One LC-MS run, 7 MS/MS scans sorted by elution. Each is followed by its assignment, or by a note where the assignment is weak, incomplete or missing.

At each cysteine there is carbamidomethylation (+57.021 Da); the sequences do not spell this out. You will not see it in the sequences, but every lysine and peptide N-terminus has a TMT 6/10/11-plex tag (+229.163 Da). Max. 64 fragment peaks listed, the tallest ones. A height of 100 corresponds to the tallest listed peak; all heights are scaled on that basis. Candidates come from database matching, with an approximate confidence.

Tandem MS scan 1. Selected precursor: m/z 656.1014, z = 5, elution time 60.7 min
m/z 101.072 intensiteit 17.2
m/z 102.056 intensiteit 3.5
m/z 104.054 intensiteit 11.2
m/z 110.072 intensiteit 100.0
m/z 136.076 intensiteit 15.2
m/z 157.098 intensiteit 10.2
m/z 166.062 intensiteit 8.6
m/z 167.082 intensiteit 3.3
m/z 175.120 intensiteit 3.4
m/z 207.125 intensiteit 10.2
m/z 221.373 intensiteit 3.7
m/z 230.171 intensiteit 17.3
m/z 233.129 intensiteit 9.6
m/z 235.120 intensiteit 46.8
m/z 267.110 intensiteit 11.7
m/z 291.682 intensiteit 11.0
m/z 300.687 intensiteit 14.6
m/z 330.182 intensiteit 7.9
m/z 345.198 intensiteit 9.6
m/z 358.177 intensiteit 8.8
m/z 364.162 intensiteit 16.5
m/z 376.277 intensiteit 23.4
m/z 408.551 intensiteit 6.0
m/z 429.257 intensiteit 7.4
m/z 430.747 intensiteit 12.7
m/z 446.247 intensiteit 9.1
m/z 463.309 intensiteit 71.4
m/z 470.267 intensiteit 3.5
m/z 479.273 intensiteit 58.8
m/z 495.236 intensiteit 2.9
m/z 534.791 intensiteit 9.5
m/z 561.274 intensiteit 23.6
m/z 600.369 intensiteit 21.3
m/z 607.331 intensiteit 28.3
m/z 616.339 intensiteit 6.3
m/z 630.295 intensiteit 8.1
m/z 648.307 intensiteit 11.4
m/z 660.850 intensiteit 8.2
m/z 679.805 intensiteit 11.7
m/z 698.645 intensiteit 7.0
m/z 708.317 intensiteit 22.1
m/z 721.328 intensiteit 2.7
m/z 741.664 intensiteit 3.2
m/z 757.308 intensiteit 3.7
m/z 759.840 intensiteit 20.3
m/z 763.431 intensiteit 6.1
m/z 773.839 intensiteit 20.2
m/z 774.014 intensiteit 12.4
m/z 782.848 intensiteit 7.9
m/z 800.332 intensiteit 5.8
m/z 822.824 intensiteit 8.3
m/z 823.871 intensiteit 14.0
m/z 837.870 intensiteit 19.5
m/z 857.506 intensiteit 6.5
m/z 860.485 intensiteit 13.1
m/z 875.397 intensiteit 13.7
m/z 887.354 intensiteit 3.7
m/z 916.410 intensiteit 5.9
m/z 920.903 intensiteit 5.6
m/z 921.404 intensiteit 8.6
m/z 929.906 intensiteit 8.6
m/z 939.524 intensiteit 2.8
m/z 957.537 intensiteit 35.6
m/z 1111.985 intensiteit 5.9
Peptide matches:
  DTDSTGS[Phospho]PDRDGMQPSPHEPPYHSK | 75%
  DTDST[Phospho]GSPDRDGMQPSPHEPPYHSK | 20%
The peaks do not settle the modification site.
Protein match: SH3-containing GRB2-like protein 3-interacting protein 1 (Sgip1, Q8VD37) | Position in protein: 21-45 | Protein's organism: Mus musculus
Fragment annotation (best match): imm Q (101.07), imm E (102.06), imm M (104.05), imm H (110.07), imm Y (136.08), internal PH-CO (207.13), tag ion (230.17), internal PH (235.12), internal HE (267.11), y3-H2O++ (291.68), y3++ (300.69), b1+ (345.20), internal PPY (358.18), internal PHE (364.16), y1+ (376.28), y8+++ (408.55), y5++ (430.75), b2+ (446.25), y2+ (463.31), y6-H2O++ (470.27), y6++ (479.27), internal PPYH (495.24), y7-H2O++ (534.79), b3+ (561.27), y3+ (600.37), b4-H2O+ (630.30), b4+ (648.31), y9++ (660.85), b11-H3PO4++ (679.81), b12-H3PO4++ (708.32), internal PHEPPY (721.33), b12++ (757.31), y4+ (763.43), b13-H3PO4++ (773.84), b13++ (822.82), b14-H3PO4++ (837.87), y5+ (860.49), b7-H3PO4+ (875.40), b16-H3PO4++ (929.91), y6-H2O+ (939.52), y6+ (957.54)

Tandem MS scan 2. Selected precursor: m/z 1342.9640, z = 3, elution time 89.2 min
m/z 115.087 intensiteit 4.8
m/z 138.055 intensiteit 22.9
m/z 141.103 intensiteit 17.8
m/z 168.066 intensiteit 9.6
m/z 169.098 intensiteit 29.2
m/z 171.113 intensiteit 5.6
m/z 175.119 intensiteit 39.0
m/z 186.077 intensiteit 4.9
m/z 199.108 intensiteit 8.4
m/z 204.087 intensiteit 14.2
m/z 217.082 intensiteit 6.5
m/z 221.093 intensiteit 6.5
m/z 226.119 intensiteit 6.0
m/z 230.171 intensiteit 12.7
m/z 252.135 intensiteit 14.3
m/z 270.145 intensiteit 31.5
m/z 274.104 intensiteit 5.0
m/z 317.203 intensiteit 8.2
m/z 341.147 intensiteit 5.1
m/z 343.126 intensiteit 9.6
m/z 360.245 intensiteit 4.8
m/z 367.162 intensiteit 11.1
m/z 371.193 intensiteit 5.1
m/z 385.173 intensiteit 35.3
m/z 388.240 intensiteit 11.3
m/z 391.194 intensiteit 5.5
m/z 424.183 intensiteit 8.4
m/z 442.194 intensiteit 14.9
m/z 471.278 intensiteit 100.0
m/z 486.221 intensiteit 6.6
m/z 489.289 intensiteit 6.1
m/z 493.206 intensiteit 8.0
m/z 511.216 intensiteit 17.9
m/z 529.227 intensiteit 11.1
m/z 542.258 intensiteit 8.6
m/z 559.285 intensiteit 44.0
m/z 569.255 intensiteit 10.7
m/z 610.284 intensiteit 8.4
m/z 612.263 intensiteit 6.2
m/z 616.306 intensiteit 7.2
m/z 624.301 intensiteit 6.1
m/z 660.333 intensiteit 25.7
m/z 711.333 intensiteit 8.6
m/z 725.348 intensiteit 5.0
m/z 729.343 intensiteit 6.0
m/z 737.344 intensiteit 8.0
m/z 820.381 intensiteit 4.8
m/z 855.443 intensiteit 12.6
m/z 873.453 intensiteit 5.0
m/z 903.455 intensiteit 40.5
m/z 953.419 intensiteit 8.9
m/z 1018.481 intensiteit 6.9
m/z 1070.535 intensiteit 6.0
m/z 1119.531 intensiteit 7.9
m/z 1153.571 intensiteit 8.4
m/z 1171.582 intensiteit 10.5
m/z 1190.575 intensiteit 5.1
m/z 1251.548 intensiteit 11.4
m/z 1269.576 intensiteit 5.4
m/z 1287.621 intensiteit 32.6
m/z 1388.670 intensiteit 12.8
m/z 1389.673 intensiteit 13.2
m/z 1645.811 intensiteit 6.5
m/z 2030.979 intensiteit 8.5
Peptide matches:
  SAT[Phospho]PATDGSATPATDGSVTPATDGSITPATDGSVTPATDR | 90%
Molecular formula: C159[13C]4H266N44[15N]O71P | Monoisotopic mass: 4025.8429 Da | Protein match: CaM kinase-like vesicle-associated protein (Camkv, Q3UHL1) | Position in protein: 396-435 | Protein's organism: Mus musculus | Residues the ladder does not order: P4-A5, T6-D7, G8-D23, G24-I26, G32-V34, P36-A37, T38-D39
Fragment annotation: internal PA-CO (141.10), internal PA (169.10), internal TP-CO (171.11), y1+ (175.12), internal TP (199.11), internal TD (217.08), tag ion (230.17), internal PAT-H2O (252.14), internal PAT (270.15), internal TDG (274.10), b1+ (317.20), a2+ (360.25), internal TPAT (371.19), internal PATD (385.17), b2+ (388.24), y3+ (391.19), internal PATDG (442.19), b3-H3PO4+ (471.28), internal PATDGS (529.23), y5-NH3+ (542.26), y5+ (559.29), b3+ (569.26), y6+ (660.33), b5+ (737.34), b6-H2O+ (820.38), b7-H3PO4+ (855.44), y9+ (903.46), b7+ (953.42), y10+ (1018.48), b10-H3PO4+ (1070.54), y11+ (1119.53), b11-H3PO4+ (1171.58), y12+ (1190.58), b11-H2O+ (1251.55), y13+ (1287.62), y14+ (1388.67), y14+ isotope (1389.67), y17+ (1645.81)

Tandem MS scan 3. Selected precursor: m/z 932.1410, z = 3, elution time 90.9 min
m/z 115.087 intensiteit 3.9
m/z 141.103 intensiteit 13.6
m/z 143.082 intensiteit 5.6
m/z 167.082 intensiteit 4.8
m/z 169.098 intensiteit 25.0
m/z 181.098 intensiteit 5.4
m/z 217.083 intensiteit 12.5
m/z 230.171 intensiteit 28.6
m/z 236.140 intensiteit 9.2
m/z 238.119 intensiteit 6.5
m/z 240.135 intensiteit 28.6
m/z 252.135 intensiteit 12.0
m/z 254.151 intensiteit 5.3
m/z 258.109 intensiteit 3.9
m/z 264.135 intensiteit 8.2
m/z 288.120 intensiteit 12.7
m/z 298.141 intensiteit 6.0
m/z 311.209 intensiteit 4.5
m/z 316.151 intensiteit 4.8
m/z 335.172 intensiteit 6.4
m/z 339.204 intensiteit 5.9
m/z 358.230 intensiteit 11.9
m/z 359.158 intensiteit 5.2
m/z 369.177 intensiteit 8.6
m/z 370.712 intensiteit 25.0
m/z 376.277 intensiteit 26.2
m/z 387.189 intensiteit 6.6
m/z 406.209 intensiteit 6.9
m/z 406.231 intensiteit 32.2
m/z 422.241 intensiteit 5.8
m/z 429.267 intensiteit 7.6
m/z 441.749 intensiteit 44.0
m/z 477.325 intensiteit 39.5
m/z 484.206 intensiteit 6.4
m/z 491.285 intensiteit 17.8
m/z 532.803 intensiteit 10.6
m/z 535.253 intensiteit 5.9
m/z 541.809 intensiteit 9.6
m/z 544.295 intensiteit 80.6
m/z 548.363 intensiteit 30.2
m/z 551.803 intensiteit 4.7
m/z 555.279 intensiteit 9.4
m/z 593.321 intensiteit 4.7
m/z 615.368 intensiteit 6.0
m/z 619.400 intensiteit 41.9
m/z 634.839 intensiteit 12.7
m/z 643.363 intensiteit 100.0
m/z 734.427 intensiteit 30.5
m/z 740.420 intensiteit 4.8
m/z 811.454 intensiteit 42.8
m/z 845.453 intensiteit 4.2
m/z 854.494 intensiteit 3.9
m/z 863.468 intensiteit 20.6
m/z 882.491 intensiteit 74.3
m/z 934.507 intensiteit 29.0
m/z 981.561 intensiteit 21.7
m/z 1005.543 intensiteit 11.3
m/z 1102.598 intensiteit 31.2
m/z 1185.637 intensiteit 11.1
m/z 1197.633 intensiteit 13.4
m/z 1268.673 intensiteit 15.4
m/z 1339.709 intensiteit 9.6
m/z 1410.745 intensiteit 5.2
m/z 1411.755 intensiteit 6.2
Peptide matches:
  QADVPAAVTDAAATT[Phospho]PAAEDAATK | 95%
Molecular formula: C110[13C]8H195N28[15N]2O45P | Monoisotopic mass: 2793.3839 Da | Protein match: Neuromodulin (Gap43, P06837) | Position in protein: 158-181 | Protein's organism: Mus musculus | Residues the ladder does not order: T9-D10, T14-T15
Fragment annotation: internal AA-CO (115.09), internal PA-CO (141.10), internal AA (143.08), internal PA (169.10), internal TD (217.08), tag ion (230.17), internal PAA (240.14), internal DAA (258.11), internal TDA (288.12), internal VTD-H2O (298.14), internal VTD (316.15), internal VPAA (339.20), b1+ (358.23), internal TDAA (359.16), internal PAAE (369.18), y1+ (376.28), internal AVTD (387.19), b2+ (429.27), y2+ (477.33), internal PAAED (484.21), b3+ (544.30), y3+ (548.36), y9++ (551.80), internal PAAVTD (555.28), y10-H3PO4++ (593.32), a4+ (615.37), y4+ (619.40), b4+ (643.36), y5+ (734.43), b5+ (740.42), b6+ (811.45), y6-H2O+ (845.45), a7+ (854.49), y6+ (863.47), b7+ (882.49), y7+ (934.51), b8+ (981.56), y8+ (1005.54), y9+ (1102.60), y10-H3PO4+ (1185.64), b10+ (1197.63), b11+ (1268.67), b12+ (1339.71), b13+ (1410.75), b13+ isotope (1411.76)

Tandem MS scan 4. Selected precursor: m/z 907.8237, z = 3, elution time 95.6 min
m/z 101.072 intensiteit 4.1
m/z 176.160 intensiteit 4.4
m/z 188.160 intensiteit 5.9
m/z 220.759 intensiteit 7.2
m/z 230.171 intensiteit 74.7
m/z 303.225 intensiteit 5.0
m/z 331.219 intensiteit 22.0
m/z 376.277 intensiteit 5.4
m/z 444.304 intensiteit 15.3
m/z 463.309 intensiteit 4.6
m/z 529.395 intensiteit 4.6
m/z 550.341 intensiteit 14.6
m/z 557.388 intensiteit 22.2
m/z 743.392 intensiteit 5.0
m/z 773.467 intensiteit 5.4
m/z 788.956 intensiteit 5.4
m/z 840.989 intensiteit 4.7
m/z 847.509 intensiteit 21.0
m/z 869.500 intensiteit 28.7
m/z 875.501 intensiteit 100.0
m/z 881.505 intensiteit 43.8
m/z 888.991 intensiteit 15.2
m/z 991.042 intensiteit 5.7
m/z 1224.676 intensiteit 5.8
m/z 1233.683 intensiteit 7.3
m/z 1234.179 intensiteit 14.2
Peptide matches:
  TLLSETSSQSSKS[Phospho]PSLSSK | 45%
  TLLSETS[Phospho]SQSSKSPSLSSK | 20%
  TLLSET[Phospho]SSQSSKSPSLSSK | 10%
  TLLSETSS[Phospho]QSSKSPSLSSK | 10%
The peaks do not settle the modification site.
Protein match: Ubiquitin carboxyl-terminal hydrolase 24 (Usp24, B1AY13) | Position in protein: 1126-1144 | Protein's organism: Mus musculus
Fragment annotation (best match): imm Q (101.07), tag ion (230.17), a1+ (303.23), b1+ (331.22), y1+ (376.28), b2+ (444.30), y2+ (463.31), a3+ (529.40), y3+ (550.34), b3+ (557.39), b5+ (773.47), y6+ (847.51), y13-H3PO4++ (875.50), b13-H3PO4++ (888.99)

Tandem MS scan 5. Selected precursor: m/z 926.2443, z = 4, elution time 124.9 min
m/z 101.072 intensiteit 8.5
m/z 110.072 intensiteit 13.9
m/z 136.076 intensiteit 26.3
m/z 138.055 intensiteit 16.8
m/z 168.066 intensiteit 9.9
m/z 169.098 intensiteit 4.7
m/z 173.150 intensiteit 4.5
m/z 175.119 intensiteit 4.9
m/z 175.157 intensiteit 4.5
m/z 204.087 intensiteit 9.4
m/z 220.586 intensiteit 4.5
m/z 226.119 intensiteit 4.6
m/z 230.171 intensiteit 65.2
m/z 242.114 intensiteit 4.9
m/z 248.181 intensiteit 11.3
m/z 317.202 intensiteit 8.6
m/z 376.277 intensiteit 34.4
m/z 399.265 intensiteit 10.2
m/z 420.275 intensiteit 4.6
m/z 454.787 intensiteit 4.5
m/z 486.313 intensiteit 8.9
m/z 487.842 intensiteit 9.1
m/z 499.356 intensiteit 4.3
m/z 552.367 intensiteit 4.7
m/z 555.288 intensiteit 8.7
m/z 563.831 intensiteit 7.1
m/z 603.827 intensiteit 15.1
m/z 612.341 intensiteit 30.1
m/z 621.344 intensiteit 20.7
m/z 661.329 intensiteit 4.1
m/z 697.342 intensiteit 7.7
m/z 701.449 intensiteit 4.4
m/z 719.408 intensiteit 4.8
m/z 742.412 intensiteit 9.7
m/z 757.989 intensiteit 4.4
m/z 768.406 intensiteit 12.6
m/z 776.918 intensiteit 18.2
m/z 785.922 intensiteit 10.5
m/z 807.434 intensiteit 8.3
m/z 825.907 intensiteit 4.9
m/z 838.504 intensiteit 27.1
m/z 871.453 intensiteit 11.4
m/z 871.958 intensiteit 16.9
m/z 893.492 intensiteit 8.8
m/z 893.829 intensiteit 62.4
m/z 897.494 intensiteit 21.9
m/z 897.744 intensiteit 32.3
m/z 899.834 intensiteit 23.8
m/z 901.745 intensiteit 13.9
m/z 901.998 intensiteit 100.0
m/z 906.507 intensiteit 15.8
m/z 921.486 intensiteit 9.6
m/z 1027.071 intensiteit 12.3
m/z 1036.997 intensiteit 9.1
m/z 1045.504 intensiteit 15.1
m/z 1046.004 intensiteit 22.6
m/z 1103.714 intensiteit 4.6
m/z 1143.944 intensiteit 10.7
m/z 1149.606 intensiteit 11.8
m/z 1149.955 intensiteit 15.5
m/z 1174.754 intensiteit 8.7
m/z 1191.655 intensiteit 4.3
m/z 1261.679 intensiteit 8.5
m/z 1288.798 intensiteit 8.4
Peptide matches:
  LRPSRS[Phospho]AEDLTDGSYDDILNAEQLKK | 80%
  LRPS[Phospho]RSAEDLTDGSYDDILNAEQLKK | 10%
  LRPSRSAEDLT[Phospho]DGSYDDILNAEQLKK | 10%
The peaks do not settle the modification site.
Protein match: Armadillo repeat-containing protein 10 (Armc10, Q9D0L7) | Position in protein: 38-63 | Protein's organism: Mus musculus
Fragment annotation (best match): imm Q (101.07), imm Y (136.08), tag ion (230.17), y1+ (376.28), b5++ (420.28), b6-H3PO4++ (454.79), y4++ (487.84), b2+ (499.36), y5++ (552.37), b9-H3PO4++ (612.34), b9++ (661.33), y8++ (701.45), b11-H3PO4++ (719.41), y9++ (757.99), b12-H3PO4++ (776.92), b12++ (825.91), parent-H3PO4++++ (901.75), b17-H3PO4++ (1045.50), b17-H3PO4++ isotope (1046.00), y5+ (1103.71), y6+ (1174.75), y7+ (1288.80)

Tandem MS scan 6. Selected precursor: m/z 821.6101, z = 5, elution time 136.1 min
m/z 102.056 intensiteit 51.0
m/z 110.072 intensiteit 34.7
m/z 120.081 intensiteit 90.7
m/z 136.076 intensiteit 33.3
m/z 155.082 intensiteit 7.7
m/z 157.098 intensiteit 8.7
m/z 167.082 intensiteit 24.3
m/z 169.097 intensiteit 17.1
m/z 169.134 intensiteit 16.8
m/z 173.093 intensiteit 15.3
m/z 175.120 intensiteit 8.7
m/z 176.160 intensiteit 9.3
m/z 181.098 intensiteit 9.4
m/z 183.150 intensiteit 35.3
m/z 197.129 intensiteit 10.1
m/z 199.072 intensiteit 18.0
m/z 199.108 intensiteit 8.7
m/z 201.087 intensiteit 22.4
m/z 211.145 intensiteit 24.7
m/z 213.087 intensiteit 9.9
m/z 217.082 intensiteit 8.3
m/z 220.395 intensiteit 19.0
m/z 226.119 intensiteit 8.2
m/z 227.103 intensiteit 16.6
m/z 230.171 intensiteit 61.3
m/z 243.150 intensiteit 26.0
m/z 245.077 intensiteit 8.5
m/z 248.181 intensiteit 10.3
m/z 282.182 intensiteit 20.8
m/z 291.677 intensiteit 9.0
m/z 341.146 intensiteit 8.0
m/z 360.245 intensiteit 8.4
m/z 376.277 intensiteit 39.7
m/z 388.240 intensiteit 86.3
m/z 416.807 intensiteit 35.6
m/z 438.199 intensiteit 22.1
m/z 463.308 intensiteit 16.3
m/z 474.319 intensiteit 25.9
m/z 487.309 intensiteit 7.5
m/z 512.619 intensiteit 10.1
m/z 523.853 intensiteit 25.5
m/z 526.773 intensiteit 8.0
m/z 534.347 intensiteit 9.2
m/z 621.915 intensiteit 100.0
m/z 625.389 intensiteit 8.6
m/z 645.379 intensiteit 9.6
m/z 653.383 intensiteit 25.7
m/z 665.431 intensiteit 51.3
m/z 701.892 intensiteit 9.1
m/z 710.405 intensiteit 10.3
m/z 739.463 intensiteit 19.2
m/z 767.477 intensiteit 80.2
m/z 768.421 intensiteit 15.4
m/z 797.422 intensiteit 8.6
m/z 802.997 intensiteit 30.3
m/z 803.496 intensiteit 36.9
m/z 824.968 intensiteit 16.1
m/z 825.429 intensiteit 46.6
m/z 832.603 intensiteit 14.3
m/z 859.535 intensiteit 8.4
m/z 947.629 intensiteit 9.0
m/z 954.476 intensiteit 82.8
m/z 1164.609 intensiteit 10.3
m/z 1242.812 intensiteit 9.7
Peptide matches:
  SAPPAGDEPLAETES[Phospho]ES[Phospho]EAELAGFSPVVDVKK | 35%
  SAPPAGDEPLAET[Phospho]ES[Phospho]ESEAELAGFSPVVDVKK | 25%
  SAPPAGDEPLAET[Phospho]ESES[Phospho]EAELAGFSPVVDVKK | 25%
The peaks do not settle the modification site.
Protein match: Reticulophagy regulator 2 (Retreg2, Q6NS82) | Position in protein: 262-293 | Protein's organism: Mus musculus
Fragment annotation (best match): imm E (102.06), imm F (120.08), internal AP (169.10), internal PV-CO (169.13), internal AE-CO (173.09), internal PL-CO (183.15), internal PV (197.13), internal EP-CO (199.11), internal AE (201.09), internal PL (211.15), internal DE-CO (217.08), internal PAG (226.12), internal EP (227.10), tag ion (230.17), internal DE (245.08), internal PLA (282.18), internal PAGD (341.15), a2+ (360.25), y1+ (376.28), b2+ (388.24), y3++ (416.81), internal PPAGD (438.20), y4++ (474.32), y5++ (523.85), y7++ (621.92), a5+ (625.39), b5+ (653.38), y8++ (665.43), b6+ (710.41), y10++ (767.48), y11++ (803.00), y11++ isotope (803.50), b7+ (825.43), y3+ (832.60), y12++ (859.54), y4+ (947.63), b8+ (954.48), b10+ (1164.61), y7+ (1242.81)

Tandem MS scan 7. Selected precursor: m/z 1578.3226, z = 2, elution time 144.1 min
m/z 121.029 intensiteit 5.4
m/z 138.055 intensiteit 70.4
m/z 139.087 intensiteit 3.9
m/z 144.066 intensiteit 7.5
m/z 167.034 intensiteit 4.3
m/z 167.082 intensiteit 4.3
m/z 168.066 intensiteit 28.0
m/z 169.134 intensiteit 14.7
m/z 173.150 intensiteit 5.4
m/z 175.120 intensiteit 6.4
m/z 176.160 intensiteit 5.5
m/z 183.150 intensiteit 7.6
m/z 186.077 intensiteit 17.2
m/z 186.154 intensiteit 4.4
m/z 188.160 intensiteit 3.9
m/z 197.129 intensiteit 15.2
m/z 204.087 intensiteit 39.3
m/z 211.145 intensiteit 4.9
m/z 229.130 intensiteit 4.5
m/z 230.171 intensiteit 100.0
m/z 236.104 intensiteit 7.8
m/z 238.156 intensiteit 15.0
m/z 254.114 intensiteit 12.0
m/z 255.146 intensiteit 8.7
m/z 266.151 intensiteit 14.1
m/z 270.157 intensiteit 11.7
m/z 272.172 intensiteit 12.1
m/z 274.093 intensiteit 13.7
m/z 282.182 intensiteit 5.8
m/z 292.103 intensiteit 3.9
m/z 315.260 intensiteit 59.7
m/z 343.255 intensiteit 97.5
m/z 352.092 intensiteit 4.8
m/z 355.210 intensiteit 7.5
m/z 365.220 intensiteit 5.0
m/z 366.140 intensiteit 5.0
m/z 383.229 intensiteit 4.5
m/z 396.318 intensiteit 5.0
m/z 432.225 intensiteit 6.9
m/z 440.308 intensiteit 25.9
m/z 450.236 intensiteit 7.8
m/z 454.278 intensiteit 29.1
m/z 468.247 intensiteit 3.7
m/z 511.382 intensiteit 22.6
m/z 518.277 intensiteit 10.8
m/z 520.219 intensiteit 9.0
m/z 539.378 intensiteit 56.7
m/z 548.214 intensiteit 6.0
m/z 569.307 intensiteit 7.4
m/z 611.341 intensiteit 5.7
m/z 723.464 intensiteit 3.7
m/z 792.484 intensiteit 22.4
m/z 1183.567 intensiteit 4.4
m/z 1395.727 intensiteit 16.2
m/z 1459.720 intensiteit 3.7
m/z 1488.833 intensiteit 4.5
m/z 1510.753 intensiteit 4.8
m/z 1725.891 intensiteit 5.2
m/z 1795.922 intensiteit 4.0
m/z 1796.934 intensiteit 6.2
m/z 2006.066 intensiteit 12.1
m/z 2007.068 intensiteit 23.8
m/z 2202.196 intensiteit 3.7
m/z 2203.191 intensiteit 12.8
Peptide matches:
  IPVPSS[Phospho]PVPIATIDLVQQQTEDVM[Oxidation]PR | 85%
Molecular formula: C133[13C]4H229N33[15N]O46PS | Monoisotopic mass: 3154.6188 Da | Protein match: Major facilitator superfamily domain-containing protein 6 (Mfsd6, Q8CBH5) | Position in protein: 642-667 | Protein's organism: Mus musculus | Residues the ladder does not order: P4-S5, S6-D14, L15-D22, V23-M24
Fragment annotation: y1+ (175.12), tag ion (230.17), y2-NH3+ (255.15), y2+ (272.17), internal PIA (282.18), a1+ (315.26), b1+ (343.26), internal PSS[Phospho] (352.09), y3-CH4SO+ (355.21), internal PIAT (383.23), b2+ (440.31), y4-CH4SO+ (454.28), a3+ (511.38), y4+ (518.28), b3+ (539.38), internal PVPSS[Phospho] (548.21), y5-CH4SO+ (569.31), internal PIATID (611.34), b5+ (723.46), b6-H3PO4+ (792.48), y10-CH4SO+ (1183.57), y12-CH4SO+ (1395.73), y12+ (1459.72), y13-CH4SO+ (1510.75), y16-CH4SO+ (1795.92), y16-CH4SO+ isotope (1796.93), y18-CH4SO+ (2006.07), y18-CH4SO+ isotope (2007.07), y20-CH4SO+ (2202.20)

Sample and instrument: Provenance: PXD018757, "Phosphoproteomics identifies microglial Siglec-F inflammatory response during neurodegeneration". The sample is from Mus musculus. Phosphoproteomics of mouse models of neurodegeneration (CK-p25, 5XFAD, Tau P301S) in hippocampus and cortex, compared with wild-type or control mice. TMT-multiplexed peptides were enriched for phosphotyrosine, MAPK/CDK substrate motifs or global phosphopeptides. Recorded for this sample: method: TMT labelled, phosphopeptide enrichment, LC-MS/MS. enzyme=trypsin. Fragmentation type: HCD.